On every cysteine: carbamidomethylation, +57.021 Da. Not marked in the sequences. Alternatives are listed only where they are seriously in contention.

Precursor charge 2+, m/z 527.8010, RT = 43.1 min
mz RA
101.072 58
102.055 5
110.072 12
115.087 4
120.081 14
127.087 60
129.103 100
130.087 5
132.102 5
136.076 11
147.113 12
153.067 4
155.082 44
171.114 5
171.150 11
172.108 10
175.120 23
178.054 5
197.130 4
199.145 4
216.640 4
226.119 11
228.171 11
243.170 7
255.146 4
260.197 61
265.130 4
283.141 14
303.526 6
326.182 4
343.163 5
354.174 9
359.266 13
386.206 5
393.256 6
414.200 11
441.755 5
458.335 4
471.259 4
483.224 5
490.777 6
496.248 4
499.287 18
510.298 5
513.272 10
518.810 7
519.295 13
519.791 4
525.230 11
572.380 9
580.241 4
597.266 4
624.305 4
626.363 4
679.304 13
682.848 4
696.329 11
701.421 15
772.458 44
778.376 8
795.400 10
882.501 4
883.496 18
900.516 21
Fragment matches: immonium Q = 101.072 | immonium E = 102.055 | a2 = 127.087 | y1 = 132.102 | b2 = 155.082 | int VV-CO = 171.150 | int VV = 199.145 | int PQ = 226.119 | int VK = 228.171 | y2-NH3 = 243.170 | a3 = 255.146 | y2 = 260.197 | b3-H2O = 265.130 | b3 = 283.141 | a4 = 326.182 | int ENV = 343.163 | b4 = 354.174 | y3 = 359.266 | int AENV = 414.200 | y8-H2O(2+) = 441.755 | y4 = 458.335 | b5 = 483.224 | y9-NH3(2+) = 490.777 | y9(2+) = 499.287 | y5 = 572.380 | b6-NH3 = 580.241 | b6 = 597.266 | b7-NH3 = 679.304 | b7 = 696.329 | y6 = 701.421 | y7 = 772.458 | b8-NH3 = 778.376 | b8 = 795.400 | y8-H2O = 882.501 | y8-NH3 = 883.496 | y8 = 900.516
Best candidate: GPQAENVVKL (prob. 0.99)
Molecular formula: C46H79N13O15
Theoretical neutral mass: 1053.5819 Da
Neutral mass: 1053.587 Da
Stretches of unproven order: none

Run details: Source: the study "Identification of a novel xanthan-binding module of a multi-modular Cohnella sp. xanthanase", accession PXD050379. Source organism: Cohnella sp. Sample conditions: strain: 56 VKM B-36720; genome: JAZDQE000000000; material: culture supernatant (secretome); extract: in-gel tryptic digest. Protease used: trypsin. Mass spectrometer Q Exactive HF, fragmentation HCD.